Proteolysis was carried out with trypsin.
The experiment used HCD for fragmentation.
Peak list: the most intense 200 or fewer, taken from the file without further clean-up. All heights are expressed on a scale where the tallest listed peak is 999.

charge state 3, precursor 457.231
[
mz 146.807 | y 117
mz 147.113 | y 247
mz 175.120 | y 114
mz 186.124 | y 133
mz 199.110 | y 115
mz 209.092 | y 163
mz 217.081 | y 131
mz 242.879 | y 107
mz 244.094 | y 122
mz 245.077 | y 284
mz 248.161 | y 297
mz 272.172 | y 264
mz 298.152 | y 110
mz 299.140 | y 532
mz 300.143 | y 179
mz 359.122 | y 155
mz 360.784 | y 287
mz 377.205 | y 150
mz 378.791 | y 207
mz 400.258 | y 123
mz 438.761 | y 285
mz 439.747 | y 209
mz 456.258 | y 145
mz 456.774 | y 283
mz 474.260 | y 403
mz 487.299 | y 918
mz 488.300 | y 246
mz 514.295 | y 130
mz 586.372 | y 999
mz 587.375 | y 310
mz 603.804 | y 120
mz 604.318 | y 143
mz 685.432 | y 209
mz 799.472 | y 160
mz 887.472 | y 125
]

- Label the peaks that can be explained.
  175.120  y1
217.081  int(DE-CO)
244.094  int(EN)
245.077  int(DE)
272.172  y2
299.140  a2
300.143  a2 13C
359.122  int(DEN)
487.299  y4
488.300  y4 13C
586.372  y5
587.375  y5 13C
603.804  y10^2+
685.432  y6
799.472  y7

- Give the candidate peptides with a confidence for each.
  YYDENVVSKPR (99%)